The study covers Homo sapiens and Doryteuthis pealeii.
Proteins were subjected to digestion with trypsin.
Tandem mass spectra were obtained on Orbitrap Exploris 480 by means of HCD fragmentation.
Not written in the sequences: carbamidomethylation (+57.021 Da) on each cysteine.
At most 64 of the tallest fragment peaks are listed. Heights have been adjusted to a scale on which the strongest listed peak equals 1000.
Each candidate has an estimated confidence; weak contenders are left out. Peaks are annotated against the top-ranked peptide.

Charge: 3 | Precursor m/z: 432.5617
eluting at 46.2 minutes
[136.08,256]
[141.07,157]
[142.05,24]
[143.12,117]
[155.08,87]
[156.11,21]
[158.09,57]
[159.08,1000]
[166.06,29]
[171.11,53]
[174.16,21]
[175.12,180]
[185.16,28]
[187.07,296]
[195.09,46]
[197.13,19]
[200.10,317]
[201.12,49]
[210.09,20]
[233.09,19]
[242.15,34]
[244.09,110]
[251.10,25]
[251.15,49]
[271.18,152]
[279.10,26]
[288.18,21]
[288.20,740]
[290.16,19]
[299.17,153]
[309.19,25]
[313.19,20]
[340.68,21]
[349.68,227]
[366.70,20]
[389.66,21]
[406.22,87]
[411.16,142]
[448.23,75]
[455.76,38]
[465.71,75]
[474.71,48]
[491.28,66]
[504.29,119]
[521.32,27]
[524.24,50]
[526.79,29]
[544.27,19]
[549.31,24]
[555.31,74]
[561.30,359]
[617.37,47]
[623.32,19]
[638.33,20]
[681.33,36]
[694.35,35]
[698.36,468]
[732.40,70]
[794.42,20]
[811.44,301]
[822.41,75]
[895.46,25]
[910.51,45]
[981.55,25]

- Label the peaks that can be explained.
  175.12 (y1 +R) | 288.20 (y2 +L) | 561.30 (y5 +GTD) | 698.36 (y6 +H) | 349.68 (y6^2+) | 811.44 (y7 +I) | 406.22 (y7^2+) | 910.51 (y8 +V) | 455.76 (y8^2+) | 981.55 (y9 +A) | 491.28 (y9^2+) | 526.79 (y10^2+ +A) | 555.31 (y11^2+ +G) | 187.07 (b2 +DA) | 244.09 (b3 +G) | 158.09 (y1-NH3) | 271.18 (y2-NH3) | 544.27 (y5-NH3) | 681.33 (y6-NH3) | 340.68 (y6-H2O^2+) | 794.42 (y7-NH3) | 159.08 (a2) | 143.12 (int. AV-CO) | 171.11 (int. AV) | 195.09 (int. HG) | 200.10 (int. AGA) | 242.15 (int. AAV) | 251.15 (int. IH) | 299.17 (int. GAAV) | 411.16 (int. HGTD)

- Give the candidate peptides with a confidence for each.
  DAGAAVIHGTDLR
Estimated confidence: high

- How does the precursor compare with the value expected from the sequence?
  Taking 432.5616 as the calculated m/z, the error equals +0.2 ppm.